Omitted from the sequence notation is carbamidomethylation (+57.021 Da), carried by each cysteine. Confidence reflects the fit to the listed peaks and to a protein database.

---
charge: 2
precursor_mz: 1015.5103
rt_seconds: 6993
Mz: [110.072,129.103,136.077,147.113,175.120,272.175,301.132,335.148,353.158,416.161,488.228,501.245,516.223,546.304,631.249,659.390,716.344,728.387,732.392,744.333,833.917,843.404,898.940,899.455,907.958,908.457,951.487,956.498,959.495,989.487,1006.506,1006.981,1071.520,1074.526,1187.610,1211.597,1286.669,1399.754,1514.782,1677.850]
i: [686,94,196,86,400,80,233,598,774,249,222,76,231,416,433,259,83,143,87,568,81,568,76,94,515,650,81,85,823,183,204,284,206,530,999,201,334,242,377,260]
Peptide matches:
- SQHYDLVLN[Deamidated]GNEIGGGSIR, 99%
Modified residues: deamidation on N9; Elemental formula: C86H136N26O31; Precursor error: +9.6 ppm; Explained intensity: 91%; Source protein: Aspartate--tRNA ligase, mitochondrial (DARS2, Q6PI48); Protein positions: 524-542; Protein's organism: Homo sapiens
Annotation:
110.072: H immonium
136.077: Y immonium
175.120: y1
301.132: internal-HY
335.148: b3-H2O
353.158: b3
416.161: internal-HYD
488.228: a4
516.223: b4
546.304: y6
631.249: b5
659.390: y7
716.344: a6
744.333: b6
843.404: b7
898.940: y17-H2O^2+
899.455: y17-NH3^2+
907.958: y17^2+
908.457: y17^2+ isotope
956.498: b8
959.495: y10
1006.506: precursor-H2O^2+
1006.981: precursor-NH3^2+
1071.520: b9
1074.526: y11
1187.610: y12
1286.669: y13
1399.754: y14
1514.782: y15
1677.850: y16

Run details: Organism: Homo sapiens. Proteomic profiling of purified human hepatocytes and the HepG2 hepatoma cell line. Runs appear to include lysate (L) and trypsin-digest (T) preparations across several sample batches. Sample conditions: method: Q Exactive, LC-MS/MS. Digestion protease: trypsin. MS/MS fragmentation: HCD.